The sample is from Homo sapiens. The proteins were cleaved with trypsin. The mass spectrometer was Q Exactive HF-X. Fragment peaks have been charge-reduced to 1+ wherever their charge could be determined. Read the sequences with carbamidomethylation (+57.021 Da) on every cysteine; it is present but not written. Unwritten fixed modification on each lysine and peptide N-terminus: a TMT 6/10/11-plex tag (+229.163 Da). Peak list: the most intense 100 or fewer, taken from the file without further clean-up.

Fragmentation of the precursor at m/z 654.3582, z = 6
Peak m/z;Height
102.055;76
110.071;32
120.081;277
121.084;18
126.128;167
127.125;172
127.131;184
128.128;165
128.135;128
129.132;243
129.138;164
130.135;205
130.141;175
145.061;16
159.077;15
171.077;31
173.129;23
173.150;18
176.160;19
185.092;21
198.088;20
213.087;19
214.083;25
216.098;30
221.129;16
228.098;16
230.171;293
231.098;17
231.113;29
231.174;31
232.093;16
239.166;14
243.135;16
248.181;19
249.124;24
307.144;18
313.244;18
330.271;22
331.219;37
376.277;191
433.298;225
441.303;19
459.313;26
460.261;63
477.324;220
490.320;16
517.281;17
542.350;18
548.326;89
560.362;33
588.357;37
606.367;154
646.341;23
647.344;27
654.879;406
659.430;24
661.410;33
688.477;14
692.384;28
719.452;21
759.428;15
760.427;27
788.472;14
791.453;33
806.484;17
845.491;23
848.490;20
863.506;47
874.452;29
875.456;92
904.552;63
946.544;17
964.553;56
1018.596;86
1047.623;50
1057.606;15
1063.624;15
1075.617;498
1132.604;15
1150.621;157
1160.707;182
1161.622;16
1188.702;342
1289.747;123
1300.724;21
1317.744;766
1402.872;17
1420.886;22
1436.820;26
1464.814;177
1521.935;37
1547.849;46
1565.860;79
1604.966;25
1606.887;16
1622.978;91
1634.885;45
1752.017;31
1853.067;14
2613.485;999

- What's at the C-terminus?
  K, that is, lysine.

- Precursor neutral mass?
  The expression (m/z − 1.00728) × 6 evaluates to 3920.106 Da.

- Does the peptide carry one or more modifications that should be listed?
  No modification to report.

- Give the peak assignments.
  1317.744,b8
1075.617,b6
1188.702,b7
230.171,cleaved tag
120.081,F immonium
129.132,reporter
477.324,y2
130.135,reporter
376.277,y1
127.131,reporter
1160.707,a7
1464.814,b9
130.141,reporter
127.125,reporter
126.128,reporter
128.128,reporter
129.138,reporter
606.367,y3
128.135,reporter
1289.747,a8
1622.978,y11
1018.596,b5
1565.860,b10
102.055,E immonium
904.552,b4
964.553,y7
1047.623,a6
863.506,y6
1547.849,b10-H2O
1634.885,b11-H2O
588.357,y3-H2O
1521.935,y10
331.219,b1
560.362,internal TTK
1752.017,y12
231.174,cleaved tag isotope
216.098,internal NT
231.113,internal FT-H2O
1436.820,a9
459.313,y2-H2O
1604.966,y11-H2O
214.083,internal SSG-H2O
659.430,internal TTKV
249.124,internal FT
845.491,y6-H2O
1420.886,y9
719.452,y4
1300.724,b8-NH3
198.088,internal NT-H2O
213.087,internal TE-H2O
542.350,internal TTK-H2O
121.084,F immonium isotope
806.484,y5
231.098,internal TE
946.544,y7-H2O
1402.872,y9-H2O
221.129,internal FT-CO
232.093,internal SSG
145.061,internal SG
243.135,internal LE
1063.624,y8
159.077,internal SA
1057.606,b6-H2O
239.166,y2²⁺
1853.067,y13
688.477,b2
788.472,y5-H2O

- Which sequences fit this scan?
  TKSENGLEFTSSGSANTETTKVTGSLETK
Reliability: 0.99

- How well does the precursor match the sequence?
  The theoretical value, m/z 654.3579, yields a relative error of +0.5 ppm.

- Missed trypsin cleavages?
  Missed cleavage count: 2; located after K2 and K21.